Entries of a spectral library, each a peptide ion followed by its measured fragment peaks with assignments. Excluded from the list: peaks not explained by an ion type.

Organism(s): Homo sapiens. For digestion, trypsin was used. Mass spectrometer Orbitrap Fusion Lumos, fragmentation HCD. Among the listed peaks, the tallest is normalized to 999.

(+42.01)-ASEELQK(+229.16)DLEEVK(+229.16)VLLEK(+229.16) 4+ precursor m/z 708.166
189.09 76 internal SE-CO
199.07 132 internal SE-H2O
201.09 68 b2
217.08 203 internal SE
230.17 491 cleaved tag
259.09 93 internal EE
312.12 307 b3-H2O
328.11 64 internal SEE-H2O
330.13 204 b3
346.12 302 internal SEE
376.28 305 y1
441.16 100 b4-H2O
457.33 67 internal VK(+229.16)
459.17 447 b4
473.29 178 internal K(+229.16)D
486.32 147 internal QK(+229.16)
505.32 372 y2
529.29 108 b7^2
572.25 112 b5
586.38 128 internal K(+229.16)DL
594.41 292 y6^2
599.41 82 internal LQK(+229.16)
601.35 260 internal QK(+229.16)D
618.40 510 y3
643.95 278 y7^2
710.78 432 y12^3
714.43 272 internal LQK(+229.16)D
715.42 239 internal K(+229.16)DLE
731.49 263 y4
753.47 435 y13^3
763.98 96 y9-H2O^2
764.48 89 y9-NH3^2
772.99 999 y9^2
791.16 256 y14^3
829.53 301 y10^2
830.55 152 y5
834.18 180 y15^3
887.04 576 y11^2
1000.55 160 b13^2
1050.08 68 b14^2
1057.57 66 b7
1172.60 251 b8
Conf.: 0.99